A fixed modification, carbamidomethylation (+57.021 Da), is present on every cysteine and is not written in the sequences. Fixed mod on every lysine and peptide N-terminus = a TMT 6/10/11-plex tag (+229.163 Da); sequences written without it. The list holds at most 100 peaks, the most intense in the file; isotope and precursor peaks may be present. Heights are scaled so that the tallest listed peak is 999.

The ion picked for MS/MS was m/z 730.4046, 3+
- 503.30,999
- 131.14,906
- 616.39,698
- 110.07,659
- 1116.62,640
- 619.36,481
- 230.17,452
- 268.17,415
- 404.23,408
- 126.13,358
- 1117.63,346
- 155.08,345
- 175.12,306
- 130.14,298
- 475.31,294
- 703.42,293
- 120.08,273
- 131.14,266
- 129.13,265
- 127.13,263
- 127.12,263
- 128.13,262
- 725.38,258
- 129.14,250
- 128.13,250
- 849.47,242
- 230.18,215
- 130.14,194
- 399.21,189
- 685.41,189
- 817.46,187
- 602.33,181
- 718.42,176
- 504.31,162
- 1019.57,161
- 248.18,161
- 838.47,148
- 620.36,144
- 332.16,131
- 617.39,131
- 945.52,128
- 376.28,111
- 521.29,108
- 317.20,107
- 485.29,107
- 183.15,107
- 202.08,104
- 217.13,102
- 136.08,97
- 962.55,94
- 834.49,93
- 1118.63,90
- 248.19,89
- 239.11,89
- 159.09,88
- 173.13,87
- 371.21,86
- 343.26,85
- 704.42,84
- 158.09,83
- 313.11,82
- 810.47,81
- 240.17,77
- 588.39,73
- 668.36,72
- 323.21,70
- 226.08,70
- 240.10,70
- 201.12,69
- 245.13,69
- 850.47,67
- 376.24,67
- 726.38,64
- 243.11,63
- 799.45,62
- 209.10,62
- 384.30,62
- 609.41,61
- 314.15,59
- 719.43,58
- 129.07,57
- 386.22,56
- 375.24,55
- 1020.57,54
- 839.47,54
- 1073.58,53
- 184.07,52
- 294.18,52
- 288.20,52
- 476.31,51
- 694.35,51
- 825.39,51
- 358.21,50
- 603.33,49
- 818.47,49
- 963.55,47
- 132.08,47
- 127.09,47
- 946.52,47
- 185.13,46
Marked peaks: 175.12 -> y1+, 288.20 -> y2+, 375.24 -> y3+, 619.36 -> y5+, 718.42 -> y6+, 849.47 -> y7+, 962.55 -> y8+, 1019.57 -> y9+, 1116.62 -> y10+, 317.20 -> b1+, 404.23 -> b2+, 503.30 -> b3+, 616.39 -> b4+, 703.42 -> b5+, 817.46 -> b6+, 945.52 -> b7+, 1073.58 -> b8+, 158.09 -> y1-NH3+, 358.21 -> y3-NH3+, 602.33 -> y5-NH3+, 386.22 -> b2-H2O+, 485.29 -> b3-H2O+, 685.41 -> b5-H2O+, 799.45 -> b6-H2O+, 376.24 -> a2+, 475.31 -> a3+, 588.39 -> a4+, 127.09 -> int PG-CO, 155.08 -> int PG, 173.13 -> int LS-CO, 184.07 -> int SN-H2O, 201.12 -> int LS, 202.08 -> int SN, 217.13 -> int PF-CO, 243.11 -> int NQ, 245.13 -> int PF, 268.17 -> int PGL, 314.15 -> int PFS-H2O, 332.16 -> int PFS, 399.21 -> int PGLM, 120.08 -> F immonium, 230.17 -> cleaved tag, 126.13 -> reporter ion, 127.12 -> reporter ion, 127.13 -> reporter ion, 128.13 -> reporter ion, 128.13 -> reporter ion, 129.13 -> reporter ion, 129.14 -> reporter ion, 130.14 -> reporter ion, 130.14 -> reporter ion, 131.14 -> reporter ion, 131.14 -> reporter ion, 476.31 -> a3+ 13C, 504.31 -> b3+ 13C, 603.33 -> y5-NH3+ 13C, 617.39 -> b4+ 13C, 620.36 -> y5+ 13C, 704.42 -> b5+ 13C, 719.43 -> y6+ 13C, 818.47 -> b6+ 13C, 850.47 -> y7+ 13C, 946.52 -> b7+ 13C, 963.55 -> y8+ 13C, 1020.57 -> y9+ 13C, 1117.63 -> y10+ 13C, 1118.63 -> y10+ 13C2
Matches:
1. SSVLSNQQPGLMVPFSLR (confidence 99%)
Mods: only the fixed ones | Mass error: +1.9 ppm | Protein match: Protein transport protein Sec24A (SEC24A, O95486) | Organism: Homo sapiens | Measured neutral mass: 2188.192 Da | Residues whose order the peaks leave open: P14-F15

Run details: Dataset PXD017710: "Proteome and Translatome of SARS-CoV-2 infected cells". Species sampled: Homo sapiens. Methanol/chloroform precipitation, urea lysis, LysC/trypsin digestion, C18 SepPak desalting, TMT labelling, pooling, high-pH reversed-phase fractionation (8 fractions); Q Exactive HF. Digestion: trypsin. How were the spectra acquired? On Q Exactive HF, using HCD.